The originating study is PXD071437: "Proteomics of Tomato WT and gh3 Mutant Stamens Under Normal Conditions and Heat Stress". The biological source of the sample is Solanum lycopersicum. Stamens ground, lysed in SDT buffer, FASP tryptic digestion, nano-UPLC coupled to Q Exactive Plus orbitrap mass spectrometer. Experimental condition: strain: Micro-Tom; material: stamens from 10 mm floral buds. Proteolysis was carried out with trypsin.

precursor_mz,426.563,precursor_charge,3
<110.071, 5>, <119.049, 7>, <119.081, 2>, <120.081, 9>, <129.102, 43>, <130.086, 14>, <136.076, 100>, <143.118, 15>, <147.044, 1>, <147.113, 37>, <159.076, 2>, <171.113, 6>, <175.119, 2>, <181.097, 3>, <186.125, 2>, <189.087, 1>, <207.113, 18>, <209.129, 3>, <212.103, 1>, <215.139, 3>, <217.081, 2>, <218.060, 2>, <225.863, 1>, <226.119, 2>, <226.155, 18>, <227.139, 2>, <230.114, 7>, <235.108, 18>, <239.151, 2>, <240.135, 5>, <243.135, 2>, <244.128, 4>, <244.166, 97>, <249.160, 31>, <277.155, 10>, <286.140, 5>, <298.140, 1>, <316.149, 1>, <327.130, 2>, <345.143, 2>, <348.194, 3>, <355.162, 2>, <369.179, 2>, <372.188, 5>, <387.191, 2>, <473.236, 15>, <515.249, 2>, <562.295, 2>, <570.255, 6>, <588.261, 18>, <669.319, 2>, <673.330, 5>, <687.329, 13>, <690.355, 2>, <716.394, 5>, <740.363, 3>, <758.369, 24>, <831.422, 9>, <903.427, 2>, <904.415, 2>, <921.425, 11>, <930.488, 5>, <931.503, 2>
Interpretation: IYAVDTQKDPK (prob. 99%)
Monoisotopic mass: 1276.6663 Da
Bonds covered: 6 of 10
Precursor neutral mass: 1276.667 Da
Stretches of unproven order: I1-Y2, T6-D9
Explained peaks: y1 (147.113) | y2 (244.166) | y6 (716.394) | y7 (831.422) | y8 (930.488) | b2 (277.155) | b3 (348.194) | y1-H2O (129.102) | y1-NH3 (130.086) | y2-H2O (226.155) | y2-NH3 (227.139) | a2 (249.160) | int. AV-CO (143.118) | int. AV (171.113) | int. DT-CO (189.087) | int. YA-CO (207.113) | int. TQ-H2O (212.103) | int. DT (217.081) | int. TQ (230.114) | int. YA (235.108) | int. KD (244.128) | int. AVD (286.140) | int. VDT-H2O (298.140) | int. VDT (316.149) | int. DTQ-H2O (327.130) | int. DTQ (345.143) | int. QKD (372.188) | int. AVDT (387.191) | int. DTQK (473.236) | immonium Y (136.076)